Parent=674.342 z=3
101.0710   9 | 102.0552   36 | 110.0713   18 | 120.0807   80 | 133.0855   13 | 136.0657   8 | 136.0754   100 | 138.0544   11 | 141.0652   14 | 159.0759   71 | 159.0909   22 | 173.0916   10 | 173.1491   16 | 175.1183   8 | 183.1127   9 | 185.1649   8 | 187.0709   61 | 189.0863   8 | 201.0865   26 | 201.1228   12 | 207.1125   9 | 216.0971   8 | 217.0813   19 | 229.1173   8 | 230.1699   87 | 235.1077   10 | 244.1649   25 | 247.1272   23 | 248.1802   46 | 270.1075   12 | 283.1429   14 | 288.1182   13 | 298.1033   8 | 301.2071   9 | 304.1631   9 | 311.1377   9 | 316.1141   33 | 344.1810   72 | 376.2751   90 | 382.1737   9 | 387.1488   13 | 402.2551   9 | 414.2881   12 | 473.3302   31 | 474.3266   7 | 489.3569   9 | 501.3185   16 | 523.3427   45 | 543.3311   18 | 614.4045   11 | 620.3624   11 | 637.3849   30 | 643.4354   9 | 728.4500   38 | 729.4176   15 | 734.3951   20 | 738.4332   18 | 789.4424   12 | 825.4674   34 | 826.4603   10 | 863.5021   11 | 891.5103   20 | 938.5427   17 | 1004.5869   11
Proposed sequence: DAEAFYASEVLSTNFK[TMT6plex]
How sure: high
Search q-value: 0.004
Precursor neutral mass: 2020.004 Da
Marked peaks:
imm(E) 102.0552
imm(F) 120.0807
imm(Y) 136.0754
a(2) 159.0759
int AE-28 173.0916
int LS-18 183.1127
b(2) 187.0709
int ST 189.0863
int AE 201.0865
int LS 201.1228
int YA-28 207.1125
int TN 216.0971
int SE 217.0813
int EV 229.1173
cleaved tag 230.1699
int YA 235.1077
int FY-28 283.1429
a(3) 288.1182
b(3)-18 298.1033
int FY 311.1377
b(3) 316.1141
y(1) 376.2751
int AFY 382.1737
b(4) 387.1488
y(2) 523.3427
y(3)-17 620.3624
y(3) 637.3849
y(4) 738.4332
y(5) 825.4674
y(6) 938.5427

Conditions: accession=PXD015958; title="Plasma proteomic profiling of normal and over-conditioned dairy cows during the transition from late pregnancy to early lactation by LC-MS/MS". Organism: Bos taurus. Recorded for this sample: strain: Holstein; material: blood plasma. The protease here was trypsin. For these measurements the instrument was Q Exactive Plus.